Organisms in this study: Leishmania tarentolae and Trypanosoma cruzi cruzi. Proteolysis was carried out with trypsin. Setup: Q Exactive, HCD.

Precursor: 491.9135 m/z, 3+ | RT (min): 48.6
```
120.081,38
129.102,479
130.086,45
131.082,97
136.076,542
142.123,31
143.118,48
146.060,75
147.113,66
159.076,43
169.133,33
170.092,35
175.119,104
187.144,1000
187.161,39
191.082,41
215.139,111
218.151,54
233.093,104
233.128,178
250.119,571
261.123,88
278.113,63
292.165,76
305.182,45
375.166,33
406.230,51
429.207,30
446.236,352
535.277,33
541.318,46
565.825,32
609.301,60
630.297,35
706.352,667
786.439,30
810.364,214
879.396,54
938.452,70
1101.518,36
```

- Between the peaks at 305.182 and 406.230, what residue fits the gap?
  The gap equals 101.048 and corresponds to threonine (T), which has a residue mass of 101.048.

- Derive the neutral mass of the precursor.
  1472.719 Da [(m/z − 1.00728) × 3].

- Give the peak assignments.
  147.113 y1; 218.151 y2; 305.182 y3; 406.230 y4; 535.277 y5; 810.364 y8; 938.452 y9; 1101.518 y10; 630.297 y12^2; 215.139 b2; 129.102 y1-18; 130.086 y1-17; 187.144 a2; 131.082 int SA-28; 159.076 int SA; 292.165 int YK; 136.076 imm. Y

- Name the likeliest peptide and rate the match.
  TLSAYKGSMETSAK (high)

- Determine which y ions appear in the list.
  y1, y2, y3, y4, y5, y8, y9, y10 and y12.

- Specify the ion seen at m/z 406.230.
  m/z 406.230 is assigned as y4, that is, the last 4 residues (TSAK), charge 1+.